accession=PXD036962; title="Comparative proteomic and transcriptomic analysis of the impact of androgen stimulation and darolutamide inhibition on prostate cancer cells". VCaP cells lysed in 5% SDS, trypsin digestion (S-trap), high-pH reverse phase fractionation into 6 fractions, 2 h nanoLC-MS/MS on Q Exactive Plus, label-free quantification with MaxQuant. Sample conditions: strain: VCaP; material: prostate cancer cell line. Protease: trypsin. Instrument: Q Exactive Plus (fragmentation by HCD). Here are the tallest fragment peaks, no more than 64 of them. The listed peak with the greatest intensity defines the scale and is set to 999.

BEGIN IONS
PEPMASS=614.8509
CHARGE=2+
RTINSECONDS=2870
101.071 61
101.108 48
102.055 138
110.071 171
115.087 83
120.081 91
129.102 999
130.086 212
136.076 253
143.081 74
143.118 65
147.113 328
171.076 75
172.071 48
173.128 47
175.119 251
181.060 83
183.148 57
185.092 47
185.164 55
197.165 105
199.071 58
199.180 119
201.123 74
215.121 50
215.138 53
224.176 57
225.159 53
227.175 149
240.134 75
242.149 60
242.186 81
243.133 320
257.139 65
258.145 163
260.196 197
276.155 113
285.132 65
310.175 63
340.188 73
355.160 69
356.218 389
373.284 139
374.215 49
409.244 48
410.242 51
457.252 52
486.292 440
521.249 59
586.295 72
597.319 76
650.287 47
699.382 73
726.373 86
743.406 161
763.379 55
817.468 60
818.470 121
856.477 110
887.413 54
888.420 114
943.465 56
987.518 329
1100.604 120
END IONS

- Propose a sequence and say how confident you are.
  KLMLQEPLEK
How sure: 0.99
Alternative assignments: none in contention

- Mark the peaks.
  [(147.113, "y1 +K"), (276.155, "y2 +E"), (486.292, "y4 +PL"), (856.477, "y7 +LQE"), (987.518, "y8 +M"), (1100.604, "y9 +L"), (242.186, "b2 +KL"), (743.406, "b6"), (129.102, "y1-H2O"), (130.086, "y1-NH3"), (258.145, "y2-H2O"), (597.319, "y5-H2O"), (224.176, "b2-H2O"), (225.159, "b2-NH3"), (101.108, "a1"), (340.188, "int. EPL"), (355.160, "int. QEP"), (101.071, "imm Q"), (102.055, "imm E")]

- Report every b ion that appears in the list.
  b2 and b6.

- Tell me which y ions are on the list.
  y1, y2, y4, y7, y8 and y9.

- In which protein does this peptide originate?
  Cytochrome c oxidase assembly protein COX19 (COX19, Q49B96), residues 66 to 75.